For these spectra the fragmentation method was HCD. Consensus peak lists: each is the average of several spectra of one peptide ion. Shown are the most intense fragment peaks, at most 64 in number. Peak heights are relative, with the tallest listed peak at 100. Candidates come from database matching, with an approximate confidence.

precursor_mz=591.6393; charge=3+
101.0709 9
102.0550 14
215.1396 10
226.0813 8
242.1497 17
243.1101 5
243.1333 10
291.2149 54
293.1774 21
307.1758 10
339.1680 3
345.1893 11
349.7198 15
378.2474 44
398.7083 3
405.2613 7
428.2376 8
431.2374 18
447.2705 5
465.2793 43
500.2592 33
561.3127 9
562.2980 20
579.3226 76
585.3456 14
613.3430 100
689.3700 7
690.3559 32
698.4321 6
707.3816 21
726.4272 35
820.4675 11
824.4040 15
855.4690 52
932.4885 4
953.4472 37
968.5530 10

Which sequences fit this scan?
[+144.1021]-QSAS[+79.9663]IIELQNSSK[+144.1021]
How sure: 95%

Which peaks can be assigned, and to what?
613.34 is b5-H3PO4, 579.32 is y4, 291.21 is y1, 855.47 is b7-H3PO4, 378.25 is y2, 465.28 is y3, 953.45 is b7, 726.43 is b6-H3PO4, 500.26 is b4-H3PO4, 690.36 is y5-NH3, 707.38 is y5, 562.30 is y4-NH3, 431.24 is b3, 242.15 is int(LQ), 824.40 is b6, 102.06 is imm E, 820.47 is y6, 345.19 is y5-H2O 2+, 215.14 is int(IE-CO), 968.55 is b8-H3PO4, 243.13 is int(IE), 101.07 is imm Q, 561.31 is y4-H2O, 689.37 is y5-H2O, 243.11 is int(QN), 447.27 is y3-H2O, 932.49 is y7-NH3